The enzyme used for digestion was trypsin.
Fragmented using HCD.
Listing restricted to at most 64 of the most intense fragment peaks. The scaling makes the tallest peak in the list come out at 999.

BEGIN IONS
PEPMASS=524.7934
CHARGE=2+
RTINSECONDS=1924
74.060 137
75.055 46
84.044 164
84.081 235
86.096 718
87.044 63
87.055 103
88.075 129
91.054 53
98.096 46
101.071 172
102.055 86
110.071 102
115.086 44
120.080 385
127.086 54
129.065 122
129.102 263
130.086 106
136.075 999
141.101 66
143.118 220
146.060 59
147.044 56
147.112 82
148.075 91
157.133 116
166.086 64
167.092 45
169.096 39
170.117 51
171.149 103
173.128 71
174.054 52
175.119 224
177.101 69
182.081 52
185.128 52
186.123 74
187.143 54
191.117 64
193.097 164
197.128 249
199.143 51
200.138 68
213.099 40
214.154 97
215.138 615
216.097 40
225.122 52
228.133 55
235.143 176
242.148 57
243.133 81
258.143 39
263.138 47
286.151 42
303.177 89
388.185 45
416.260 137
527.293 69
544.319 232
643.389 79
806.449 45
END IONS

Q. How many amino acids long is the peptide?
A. Residue count: 8.

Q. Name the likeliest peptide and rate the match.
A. EIYVQLQR
Posterior probability: 99%

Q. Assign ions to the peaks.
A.
ion	m/z
Imm-E-H2O	84.044
Imm-L/I	86.096
Imm-Q	101.071
a1	102.055
Imm-Y	136.075
y1	175.119
VQ-CO internal	200.138
QL-CO internal	214.154
a2	215.138
b2-H2O	225.122
VQ internal	228.133
YV-CO internal	235.143
QL internal	242.148
b2	243.133
YV internal	263.138
y2-NH3	286.151
y2	303.177
b3-H2O	388.185
y3	416.260
y4-NH3	527.293
y4	544.319
y5	643.389
y6	806.449

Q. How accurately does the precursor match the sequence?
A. The error is +0.9 ppm, given a calculated m/z of 524.7929.

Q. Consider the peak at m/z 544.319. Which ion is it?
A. What appears at m/z 544.319 is y4, namely the last 4 residues (QLQR), charge 1+.